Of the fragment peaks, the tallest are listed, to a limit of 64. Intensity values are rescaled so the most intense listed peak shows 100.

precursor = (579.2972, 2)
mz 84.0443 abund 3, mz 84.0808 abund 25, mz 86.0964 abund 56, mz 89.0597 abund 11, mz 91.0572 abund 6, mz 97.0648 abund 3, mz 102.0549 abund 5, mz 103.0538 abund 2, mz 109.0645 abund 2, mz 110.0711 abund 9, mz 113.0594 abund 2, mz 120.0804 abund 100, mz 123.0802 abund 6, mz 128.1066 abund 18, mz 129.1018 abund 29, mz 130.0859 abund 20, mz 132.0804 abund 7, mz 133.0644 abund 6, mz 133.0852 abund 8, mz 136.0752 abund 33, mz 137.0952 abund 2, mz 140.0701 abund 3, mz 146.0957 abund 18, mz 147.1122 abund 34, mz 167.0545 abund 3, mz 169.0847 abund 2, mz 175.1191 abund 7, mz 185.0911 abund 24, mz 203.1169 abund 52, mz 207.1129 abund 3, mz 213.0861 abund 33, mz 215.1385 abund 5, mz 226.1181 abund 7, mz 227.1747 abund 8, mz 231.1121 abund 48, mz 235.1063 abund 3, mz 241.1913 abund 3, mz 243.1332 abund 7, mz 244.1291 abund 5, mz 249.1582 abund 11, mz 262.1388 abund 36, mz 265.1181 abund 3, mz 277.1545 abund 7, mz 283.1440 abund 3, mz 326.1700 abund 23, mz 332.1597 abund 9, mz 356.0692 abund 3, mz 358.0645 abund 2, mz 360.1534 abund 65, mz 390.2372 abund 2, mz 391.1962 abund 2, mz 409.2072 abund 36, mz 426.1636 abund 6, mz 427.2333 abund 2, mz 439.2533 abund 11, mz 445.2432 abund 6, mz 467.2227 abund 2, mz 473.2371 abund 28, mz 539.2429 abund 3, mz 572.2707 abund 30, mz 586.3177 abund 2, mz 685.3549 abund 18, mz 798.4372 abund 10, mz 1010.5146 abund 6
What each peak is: 147.1122 is y1, 262.1388 is y2, 409.2072 is y3, 572.2707 is y4, 685.3549 is y5, 798.4372 is y6, 231.1121 is b2, 360.1534 is b3, 473.2371 is b4, 586.3177 is b5, 129.1018 is y1-H2O, 130.0859 is y1-NH3, 244.1291 is y2-H2O, 391.1962 is y3-H2O, 146.0957 is a1, 203.1169 is a2, 332.1597 is a3, 445.2432 is a4, 215.1385 is int EL-CO, 227.1747 is int LL, 243.1332 is int EL, 249.1582 is int LY-CO, 277.1545 is int LY, 390.2372 is int LLY, 426.1636 is int YFD, 84.0443 is imm(E-H2O), 84.0808 is imm(K-NH3), 86.0964 is imm(L/I), 102.0549 is imm(E), 120.0804 is imm(F), 136.0752 is imm(Y)
Possible peptides:
#1 [+26.0157]-FGELLYFDK (75%)
Precursor neutral mass: 1156.580 Da

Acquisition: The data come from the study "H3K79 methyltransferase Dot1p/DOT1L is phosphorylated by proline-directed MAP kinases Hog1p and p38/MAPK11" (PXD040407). This sample is of Saccharomyces cerevisiae origin. Peptides analysed by nano-LC-MS/MS with HCD on an Orbitrap (Q Exactive). Digest: trypsin. Instrument used: Q Exactive HF.